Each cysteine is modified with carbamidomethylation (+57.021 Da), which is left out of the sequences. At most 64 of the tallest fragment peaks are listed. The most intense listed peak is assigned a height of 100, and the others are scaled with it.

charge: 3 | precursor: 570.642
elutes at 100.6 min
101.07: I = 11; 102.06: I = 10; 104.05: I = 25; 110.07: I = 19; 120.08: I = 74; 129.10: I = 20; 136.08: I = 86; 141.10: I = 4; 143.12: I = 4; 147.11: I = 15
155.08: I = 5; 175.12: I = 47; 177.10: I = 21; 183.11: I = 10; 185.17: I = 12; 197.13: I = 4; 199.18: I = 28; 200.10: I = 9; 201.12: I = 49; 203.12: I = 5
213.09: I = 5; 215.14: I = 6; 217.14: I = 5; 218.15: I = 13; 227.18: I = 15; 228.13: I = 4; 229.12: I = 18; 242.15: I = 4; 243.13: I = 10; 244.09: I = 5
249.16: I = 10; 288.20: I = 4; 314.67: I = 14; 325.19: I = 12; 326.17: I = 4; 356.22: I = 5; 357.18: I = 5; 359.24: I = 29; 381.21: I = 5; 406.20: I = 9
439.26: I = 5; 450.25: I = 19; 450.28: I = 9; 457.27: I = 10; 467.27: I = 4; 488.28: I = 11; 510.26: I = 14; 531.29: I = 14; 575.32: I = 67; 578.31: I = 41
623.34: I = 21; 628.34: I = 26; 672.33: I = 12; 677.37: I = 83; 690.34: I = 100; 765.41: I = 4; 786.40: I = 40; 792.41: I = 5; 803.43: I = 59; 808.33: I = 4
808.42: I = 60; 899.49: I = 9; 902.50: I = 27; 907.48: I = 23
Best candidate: (+43.01)-GVLHQVMVLDSEALR
How sure: 90%
Share of listed intensity explained: 59%
Cleavages seen: 12 of 14
Protein match: DnaJ homolog subfamily C member 11 (DNAJC11, Q9NVH1)
Location: 533-547
Fragment annotation: immonium Q at 101.07 | immonium E at 102.06 | immonium M at 104.05 | immonium H at 110.07 | y1 at 175.12 | b2 at 200.10 | LD-CO internal at 201.12 | QV internal at 228.13 | LD internal at 229.12 | y2 at 288.20 | y3 at 359.24 | b4 at 450.25 | y4 at 488.28 | y5 at 575.32 | b5 at 578.31 | y6-H2O at 672.33 | b6 at 677.37 | y6 at 690.34 | y7-NH3 at 786.40 | y7 at 803.43 | b7 at 808.42 | y8 at 902.50 | b8 at 907.48

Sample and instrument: The sample is from Homo sapiens. Recorded for this sample: material: kidney tissue; method: LC-MS/MS, Q Exactive HF. The proteins underwent trypsin digestion. The spectra were recorded with HCD fragmentation.